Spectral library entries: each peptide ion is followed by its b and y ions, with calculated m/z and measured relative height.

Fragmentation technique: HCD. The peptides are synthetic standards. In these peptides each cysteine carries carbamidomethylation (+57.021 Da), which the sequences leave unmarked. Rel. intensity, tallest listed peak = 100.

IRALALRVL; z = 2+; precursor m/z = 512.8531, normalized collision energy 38
<pre>
{132.102, 6} "y1"
{231.170, 5} "y2"
{270.192, 9} "b2"
{319.721, 1} "b6^2+"
{341.230, 4} "b3"
{387.271, 3} "y3"
{397.772, 31} "b7^2+"
{447.306, 2} "b8^2+"
{454.314, 8} "b4"
{456.311, 100} "y8^2+"
{500.355, 5} "y4"
{525.351, 31} "b5"
{571.393, 17} "y5"
{638.435, 16} "b6"
{684.477, 13} "y6"
{755.514, 53} "y7"
</pre>

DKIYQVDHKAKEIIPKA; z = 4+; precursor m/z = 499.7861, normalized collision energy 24
<pre>
{218.150, 3} "y2"
{244.129, 25} "b2"
{315.203, 48} "y3"
{324.671, 8} "b5^2+"
{335.710, 5} "y6^2+"
{357.213, 14} "b3"
{378.905, 58} "y10^3+"
{417.247, 8} "y11^3+"
{428.287, 12} "y4"
{435.276, 3} "y8^2+"
{442.910, 14} "b11^3+"
{450.270, 3} "y12^3+"
{485.925, 18} "b12^3+"
{492.956, 6} "y13^3+"
{520.277, 6} "b4"
{523.619, 19} "b13^3+"
{541.371, 9} "y5"
{547.310, 49} "y14^3+"
{561.314, 44} "b14^3+"
{564.296, 4} "b9^2+"
{567.853, 17} "y10^2+"
{585.005, 100} "y15^3+"
{593.665, 14} "b15^3+"
{599.814, 3} "b10^2+"
{625.367, 27} "y11^2+"
{636.363, 15} "b16^3+"
{648.335, 13} "b5"
{663.862, 14} "b11^2+"
{670.413, 4} "y6"
{674.901, 15} "y12^2+"
{728.383, 4} "b12^2+"
{738.930, 6} "y13^2+"
{784.925, 6} "b13^2+"
{841.467, 7} "b14^2+"
{862.430, 13} "b7"
</pre>

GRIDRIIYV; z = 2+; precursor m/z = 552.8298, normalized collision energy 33
<pre>
{118.086, 21} "y1"
{214.130, 24} "b2"
{281.150, 100} "y2"
{299.675, 62} "b5^2+"
{327.214, 6} "b3"
{356.217, 23} "b6^2+"
{412.759, 48} "b7^2+"
{442.241, 59} "b4"
{494.290, 39} "b8^2+"
{598.342, 11} "b5"
{663.419, 52} "y5"
{778.446, 20} "y6"
{891.530, 54} "y7"
</pre>

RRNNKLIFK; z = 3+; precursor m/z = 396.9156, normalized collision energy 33
<pre>
{147.113, 75} "y1"
{157.108, 8} "b2^2+"
{294.181, 31} "y2"
{335.199, 86} "b5^2+"
{391.741, 100} "b6^2+"
{448.283, 67} "b7^2+"
{521.817, 50} "b8^2+"
{541.295, 17} "b4"
{782.474, 11} "b6"
{895.558, 6} "b7"
</pre>